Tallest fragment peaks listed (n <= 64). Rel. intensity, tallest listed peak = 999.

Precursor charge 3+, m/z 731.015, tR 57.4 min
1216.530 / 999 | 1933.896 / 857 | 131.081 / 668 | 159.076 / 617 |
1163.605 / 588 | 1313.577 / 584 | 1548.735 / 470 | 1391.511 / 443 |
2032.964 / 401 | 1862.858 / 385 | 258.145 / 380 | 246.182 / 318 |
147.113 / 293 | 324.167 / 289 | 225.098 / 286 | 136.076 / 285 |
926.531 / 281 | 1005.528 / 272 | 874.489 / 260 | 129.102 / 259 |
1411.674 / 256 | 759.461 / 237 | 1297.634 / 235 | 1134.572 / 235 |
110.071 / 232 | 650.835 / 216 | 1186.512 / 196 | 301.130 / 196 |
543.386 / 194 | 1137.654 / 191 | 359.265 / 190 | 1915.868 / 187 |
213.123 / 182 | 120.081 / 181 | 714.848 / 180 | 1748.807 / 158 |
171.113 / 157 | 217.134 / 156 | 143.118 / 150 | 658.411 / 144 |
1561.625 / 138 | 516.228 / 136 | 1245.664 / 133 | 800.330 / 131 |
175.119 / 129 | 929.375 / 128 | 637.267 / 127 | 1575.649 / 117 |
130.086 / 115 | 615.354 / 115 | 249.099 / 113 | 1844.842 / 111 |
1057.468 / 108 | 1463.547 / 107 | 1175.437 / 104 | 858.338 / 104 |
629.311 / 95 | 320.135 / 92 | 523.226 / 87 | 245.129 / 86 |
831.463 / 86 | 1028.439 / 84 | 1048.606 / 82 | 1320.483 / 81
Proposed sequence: SAVANAEHNYEMDTDALIVK (0.99)
Chemical formula: C93H147N25O34S; Theoretical neutral mass: 2190.0263 Da; Intensity explained: 54%; Bonds covered: 16 of 19; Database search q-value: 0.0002; Cleavage: one end was not made by the enzyme; Stretches of unproven order: S1-A2, A6-E7, A16-L17
Peak assignments: 147.113 [y1]; 246.182 [y2]; 359.265 [y3]; 543.386 [y5]; 658.411 [y6]; 759.461 [y7]; 874.489 [y8]; 1005.528 [y9]; 1134.572 [y10]; 1297.634 [y11]; 1411.674 [y12]; 1548.735 [y13]; 1748.807 [y15]; 1862.858 [y16]; 1933.896 [y17]; 2032.964 [y18]; 159.076 [b2]; 258.145 [b3]; 1057.468 [b10]; 1186.512 [b11]; 129.102 [y1-H2O]; 130.086 [y1-NH3]; 1844.842 [y16-H2O]; 1915.868 [y17-H2O]; 131.081 [a2]; 143.118 [internal AV-CO]; 171.113 [internal AV]; 110.071 [immonium H]; 136.076 [immonium Y]

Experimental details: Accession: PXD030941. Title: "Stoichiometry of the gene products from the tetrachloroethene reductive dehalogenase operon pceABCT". Digestion: trypsin. Mass spectrometer: Orbitrap Exploris 480.